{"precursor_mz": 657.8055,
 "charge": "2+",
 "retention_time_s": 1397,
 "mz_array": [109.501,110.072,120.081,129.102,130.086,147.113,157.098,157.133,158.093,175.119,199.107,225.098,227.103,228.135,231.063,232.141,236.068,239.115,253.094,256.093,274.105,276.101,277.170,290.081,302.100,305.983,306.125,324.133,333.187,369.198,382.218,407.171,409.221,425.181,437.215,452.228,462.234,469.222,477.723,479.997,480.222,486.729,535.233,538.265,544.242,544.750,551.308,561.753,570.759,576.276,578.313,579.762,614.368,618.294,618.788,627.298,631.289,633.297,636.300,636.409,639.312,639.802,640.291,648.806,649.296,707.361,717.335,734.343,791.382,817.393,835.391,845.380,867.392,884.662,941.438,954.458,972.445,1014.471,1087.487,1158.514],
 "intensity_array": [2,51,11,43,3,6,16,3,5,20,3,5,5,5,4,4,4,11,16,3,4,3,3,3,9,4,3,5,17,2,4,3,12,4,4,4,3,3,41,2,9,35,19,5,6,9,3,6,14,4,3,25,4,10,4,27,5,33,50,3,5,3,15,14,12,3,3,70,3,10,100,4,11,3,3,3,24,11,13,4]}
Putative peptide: [Carbamyl]-IADHTTGNETGR (prob. 85%)
Chemical formula: C51H83N19O22
Precursor mass error: +0.3 ppm
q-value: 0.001
Neutral mass: 1313.596 Da
Ions assigned:
| m/z | ion |
|---|---|
| 175.12 | y1 |
| 232.14 | y2 |
| 333.19 | y3 |
| 462.23 | y4 |
| 576.28 | y5 |
| 633.30 | y6 |
| 734.34 | y7 |
| 835.39 | y8 |
| 972.45 | y9 |
| 486.73 | y9²⁺ |
| 1087.49 | y10 |
| 544.24 | y10²⁺ |
| 1158.51 | y11 |
| 579.76 | y11²⁺ |
| 157.10 | b1 |
| 228.14 | b2 |
| 480.22 | b4 |
| 158.09 | y1-NH3 |
| 477.72 | y9-H2O²⁺ |
| 535.23 | y10-H2O²⁺ |
| 129.10 | a1 |
| 452.23 | a4 |
| 648.81 | p-H2O²⁺ |
| 649.30 | p-NH3²⁺ |
| 225.10 | internal DH-CO |
| 239.12 | internal HT |
| 253.09 | internal DH |
| 324.13 | internal ADH |
| 425.18 | internal ADHT |
| 110.07 | imm. H |

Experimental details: Sample organism: Clostridioides difficile 630. Conditions of this sample: strain: 630; material: spores; extract: total spore proteins, urea 8 M. The proteins underwent trypsin digestion. Mass spectrometer Q Exactive HF, fragmentation HCD.